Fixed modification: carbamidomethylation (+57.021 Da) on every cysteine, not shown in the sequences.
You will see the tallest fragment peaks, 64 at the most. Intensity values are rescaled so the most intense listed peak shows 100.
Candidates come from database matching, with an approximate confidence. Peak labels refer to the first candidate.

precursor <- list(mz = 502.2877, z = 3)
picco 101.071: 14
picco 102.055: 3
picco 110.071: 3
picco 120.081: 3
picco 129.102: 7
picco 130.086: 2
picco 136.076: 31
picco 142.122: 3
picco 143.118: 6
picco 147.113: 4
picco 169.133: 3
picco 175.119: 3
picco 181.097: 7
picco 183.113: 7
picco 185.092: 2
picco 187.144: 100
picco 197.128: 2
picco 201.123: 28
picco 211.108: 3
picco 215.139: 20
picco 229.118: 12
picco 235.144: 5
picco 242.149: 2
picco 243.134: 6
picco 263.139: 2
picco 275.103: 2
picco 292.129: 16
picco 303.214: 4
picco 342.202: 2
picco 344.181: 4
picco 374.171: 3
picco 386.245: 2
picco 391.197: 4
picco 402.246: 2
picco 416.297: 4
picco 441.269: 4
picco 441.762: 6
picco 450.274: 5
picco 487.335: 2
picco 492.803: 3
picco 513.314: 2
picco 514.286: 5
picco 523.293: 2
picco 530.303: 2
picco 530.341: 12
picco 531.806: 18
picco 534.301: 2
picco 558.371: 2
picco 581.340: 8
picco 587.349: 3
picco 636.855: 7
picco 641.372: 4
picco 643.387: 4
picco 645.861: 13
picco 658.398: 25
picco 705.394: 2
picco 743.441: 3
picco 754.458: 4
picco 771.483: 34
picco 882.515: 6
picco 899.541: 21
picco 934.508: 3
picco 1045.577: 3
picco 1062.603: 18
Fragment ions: 147.11 = y1 +K | 303.21 = y2 +R | 416.30 = y3 +L | 530.34 = y4 +N | 658.40 = y5 +Q | 771.48 = y6 +L | 386.25 = y6^2 | 899.54 = y7 +Q | 450.27 = y7^2 | 1062.60 = y8 +Y | 531.81 = y8^2 | 581.34 = y9^2 +V | 645.86 = y10^2 +E | 215.14 = b2 +TL | 344.18 = b3 +E | 129.10 = y1-18 | 130.09 = y1-17 | 513.31 = y4-17 | 641.37 = y5-17 | 754.46 = y6-17 | 882.52 = y7-17 | 441.76 = y7-17^2 | 1045.58 = y8-17 | 523.29 = y8-17^2 | 636.86 = y10-18^2 | 197.13 = b2-18 | 187.14 = a2 | 201.12 = internal EV-28 | 211.11 = internal EV-18 | 229.12 = internal EV | 235.14 = internal VY-28 | 242.15 = internal QL | 243.13 = internal LE | 263.14 = internal VY | 292.13 = internal YQ | 342.20 = internal LEV | 391.20 = internal VYQ | 101.07 = Q immonium | 102.06 = E immonium | 136.08 = Y immonium
Best match: TLEVYQLQNLRK (prob. 99%)
Formula: C67H113N19O20
Mass error: +0.2 ppm
Bonds covered: 10 of 11
Protein match: Carotenoid-cleaving dioxygenase, mitochondrial (BCO2, Q9BYV7)
Residues: 380-391
Observed mass: 1503.841 Da

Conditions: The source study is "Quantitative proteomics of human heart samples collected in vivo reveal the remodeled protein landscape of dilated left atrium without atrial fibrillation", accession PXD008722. Biological source: Homo sapiens. Conditions of this sample: material: right atrium biopsy; clinical group: mitral valve regurgitation; fraction: 2. Digested with trypsin. How were the spectra acquired? On Q Exactive, using HCD.